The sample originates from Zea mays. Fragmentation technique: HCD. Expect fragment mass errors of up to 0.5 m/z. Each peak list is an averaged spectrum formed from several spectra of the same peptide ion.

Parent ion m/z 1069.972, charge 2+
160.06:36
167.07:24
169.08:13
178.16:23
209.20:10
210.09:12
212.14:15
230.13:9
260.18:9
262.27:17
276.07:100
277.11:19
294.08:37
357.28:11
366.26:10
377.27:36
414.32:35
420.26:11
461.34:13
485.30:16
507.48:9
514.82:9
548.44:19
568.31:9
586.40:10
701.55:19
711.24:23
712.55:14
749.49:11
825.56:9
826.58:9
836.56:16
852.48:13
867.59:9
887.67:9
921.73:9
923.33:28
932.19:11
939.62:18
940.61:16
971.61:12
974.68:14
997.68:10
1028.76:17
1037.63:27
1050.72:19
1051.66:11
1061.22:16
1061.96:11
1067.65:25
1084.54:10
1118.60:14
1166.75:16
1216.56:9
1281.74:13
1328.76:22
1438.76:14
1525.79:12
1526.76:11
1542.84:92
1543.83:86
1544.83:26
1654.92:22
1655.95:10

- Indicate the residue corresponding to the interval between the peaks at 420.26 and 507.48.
  gap=87.22; residue=serine (S); residue mass=87.03

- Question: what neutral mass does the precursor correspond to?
  The calculation (m/z − 1.00728) × 2 returns 2137.929 Da.

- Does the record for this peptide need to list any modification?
  No reportable modification.

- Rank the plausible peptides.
  FEHATDSNSLNSSQNSSWK
Estimated confidence: secure
Alternative assignments: none found

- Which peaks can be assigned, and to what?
  414.32 b3 | 420.26 y3 | 485.30 b4 | 507.48 y4 | 568.31 b5-H2O | 586.40 b5 | 701.55 b6 | 749.49 y6 | 836.56 y7 | 932.19 y17++ | 971.61 b9-H2O | 1037.63 y9 | 1061.22 precursor-H2O++ | 1084.54 b10-H2O | 1216.56 b11 | 1438.76 y13 | 1654.92 y15 | 1655.95 y15 13C

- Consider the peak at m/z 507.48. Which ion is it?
  The peak at m/z 507.48 is y4: the last 4 residues (SSWK), charge 1+.

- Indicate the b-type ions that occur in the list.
  b3, b4, b5, b6 and b11.

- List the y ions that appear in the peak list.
  y3, y4, y6, y7, y9, y13, y15 and y17.